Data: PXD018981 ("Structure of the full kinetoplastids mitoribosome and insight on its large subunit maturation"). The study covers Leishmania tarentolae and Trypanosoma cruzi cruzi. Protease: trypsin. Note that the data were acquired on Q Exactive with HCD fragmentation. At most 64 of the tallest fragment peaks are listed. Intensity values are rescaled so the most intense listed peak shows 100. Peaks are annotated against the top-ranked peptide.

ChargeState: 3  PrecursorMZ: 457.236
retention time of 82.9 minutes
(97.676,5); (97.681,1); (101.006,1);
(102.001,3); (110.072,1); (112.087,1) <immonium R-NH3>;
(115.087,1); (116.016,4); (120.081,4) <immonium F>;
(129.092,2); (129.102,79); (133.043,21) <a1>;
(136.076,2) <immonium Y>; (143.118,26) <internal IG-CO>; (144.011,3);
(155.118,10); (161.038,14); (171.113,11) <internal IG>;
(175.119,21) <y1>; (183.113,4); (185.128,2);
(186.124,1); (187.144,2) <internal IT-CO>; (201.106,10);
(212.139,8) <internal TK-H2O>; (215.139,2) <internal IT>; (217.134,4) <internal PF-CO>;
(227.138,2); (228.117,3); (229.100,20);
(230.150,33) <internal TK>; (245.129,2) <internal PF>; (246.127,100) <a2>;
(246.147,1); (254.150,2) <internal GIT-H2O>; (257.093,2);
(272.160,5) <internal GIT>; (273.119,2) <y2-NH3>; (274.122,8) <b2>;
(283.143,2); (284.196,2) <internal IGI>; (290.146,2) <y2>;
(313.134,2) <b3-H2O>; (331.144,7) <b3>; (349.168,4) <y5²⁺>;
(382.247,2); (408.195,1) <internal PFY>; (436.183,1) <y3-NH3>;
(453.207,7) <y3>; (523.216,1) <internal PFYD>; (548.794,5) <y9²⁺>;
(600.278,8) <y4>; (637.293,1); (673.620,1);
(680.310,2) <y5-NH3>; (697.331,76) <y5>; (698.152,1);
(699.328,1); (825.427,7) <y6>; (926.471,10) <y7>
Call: C[+57.0215]IGITKPFYDR
Confidence: 0.99
Molecular formula: C62H96N16O17S
Calculated monoisotopic mass: 1368.6860 Da
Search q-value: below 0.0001
Protein's organism: Leishmania tarentolae
Measured neutral mass: 1368.686 Da
Order not shown by the fragments: C1-I2